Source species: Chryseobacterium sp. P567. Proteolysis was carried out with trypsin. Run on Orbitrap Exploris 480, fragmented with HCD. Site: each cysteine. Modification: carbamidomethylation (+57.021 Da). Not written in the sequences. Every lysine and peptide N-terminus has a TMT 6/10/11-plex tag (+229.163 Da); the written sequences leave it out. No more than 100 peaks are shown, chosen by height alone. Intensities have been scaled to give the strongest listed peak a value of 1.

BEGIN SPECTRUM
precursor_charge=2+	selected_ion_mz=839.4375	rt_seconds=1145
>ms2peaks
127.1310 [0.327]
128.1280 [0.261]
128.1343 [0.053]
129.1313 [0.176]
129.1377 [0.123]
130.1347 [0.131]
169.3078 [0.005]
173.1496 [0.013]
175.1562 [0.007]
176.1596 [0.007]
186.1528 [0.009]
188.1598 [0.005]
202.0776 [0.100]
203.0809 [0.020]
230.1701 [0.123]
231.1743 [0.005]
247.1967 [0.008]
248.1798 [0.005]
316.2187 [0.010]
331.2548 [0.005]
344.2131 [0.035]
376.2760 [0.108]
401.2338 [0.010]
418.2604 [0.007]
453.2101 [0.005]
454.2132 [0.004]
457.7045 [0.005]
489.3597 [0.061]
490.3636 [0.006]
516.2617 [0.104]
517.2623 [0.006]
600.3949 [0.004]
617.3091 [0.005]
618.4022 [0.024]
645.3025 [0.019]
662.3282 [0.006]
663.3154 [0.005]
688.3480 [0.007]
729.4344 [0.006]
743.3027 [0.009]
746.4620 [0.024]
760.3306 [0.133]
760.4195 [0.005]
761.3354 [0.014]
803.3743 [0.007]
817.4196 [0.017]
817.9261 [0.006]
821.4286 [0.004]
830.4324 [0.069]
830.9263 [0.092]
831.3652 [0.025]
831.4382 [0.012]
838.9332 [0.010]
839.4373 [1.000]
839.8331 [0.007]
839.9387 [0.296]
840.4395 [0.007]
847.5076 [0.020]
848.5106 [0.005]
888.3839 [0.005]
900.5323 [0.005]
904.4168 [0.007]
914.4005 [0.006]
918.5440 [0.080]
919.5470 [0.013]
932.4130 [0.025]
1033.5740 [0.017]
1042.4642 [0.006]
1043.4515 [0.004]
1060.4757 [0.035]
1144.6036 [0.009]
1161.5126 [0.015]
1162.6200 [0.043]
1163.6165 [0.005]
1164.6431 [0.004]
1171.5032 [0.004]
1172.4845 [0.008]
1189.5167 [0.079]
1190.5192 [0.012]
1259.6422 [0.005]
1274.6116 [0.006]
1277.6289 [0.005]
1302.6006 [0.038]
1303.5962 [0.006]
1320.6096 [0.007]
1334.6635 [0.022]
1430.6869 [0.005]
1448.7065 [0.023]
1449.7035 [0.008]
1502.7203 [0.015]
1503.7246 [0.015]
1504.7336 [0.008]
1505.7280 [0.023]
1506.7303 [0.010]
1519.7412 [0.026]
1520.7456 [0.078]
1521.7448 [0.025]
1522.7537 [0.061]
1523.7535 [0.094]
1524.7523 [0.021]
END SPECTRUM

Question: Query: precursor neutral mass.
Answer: From (m/z − 1.00728) × 2 we get 1676.860 Da.

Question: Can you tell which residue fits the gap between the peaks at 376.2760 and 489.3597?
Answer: The gap comes to 113.0837. The residue that fits is leucine or isoleucine (L/I), residue mass 113.0841.

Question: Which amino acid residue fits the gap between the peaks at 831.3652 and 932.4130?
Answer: The residue matching the gap of 101.0478 is threonine (T), residue mass 101.0477.

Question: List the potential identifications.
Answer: NGDEDATQEIK, probability 0.99

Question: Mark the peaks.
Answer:
reporter: 127.13
reporter: 128.13
reporter: 128.13
reporter: 129.13
reporter: 129.14
reporter: 130.13
whole tag: 230.17
whole tag 13C: 231.17
a1: 316.22
b1: 344.21
y1: 376.28
b2: 401.23
y2: 489.36
y2 13C: 490.36
b3: 516.26
b3 13C: 517.26
y3-H2O: 600.39
a4: 617.31
y3: 618.40
b4: 645.30
y4-NH3: 729.43
b5-NH3: 743.30
y4: 746.46
b5: 760.33
b5 13C: 761.34
a6: 803.37
prec-H2O++: 830.43
prec-NH3++: 830.93
b6: 831.37
prec++: 839.44
prec++ 13C: 839.94
prec++ 13C2: 840.44
y5: 847.51
y5 13C: 848.51
y6-H2O: 900.53
a7: 904.42
b7-H2O: 914.40
y6: 918.54
y6 13C: 919.55
b7: 932.41
y7: 1033.57
b8-H2O: 1042.46
b8-NH3: 1043.45
b8: 1060.48
y8-H2O: 1144.60
y8: 1162.62
y8 13C: 1163.62
b9-H2O: 1171.50
b9-NH3: 1172.48
b9: 1189.52
b9 13C: 1190.52
y9-H2O: 1259.64
a10: 1274.61
b10: 1302.60
b10 13C: 1303.60
y10: 1334.66

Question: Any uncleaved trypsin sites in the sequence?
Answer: No missed sites.

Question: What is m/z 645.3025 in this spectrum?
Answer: What appears at m/z 645.3025 is b4, namely the first 4 residues (NGDE), charge 1+.

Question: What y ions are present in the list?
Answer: y1, y2, y3, y4, y5, y6, y7, y8 and y10.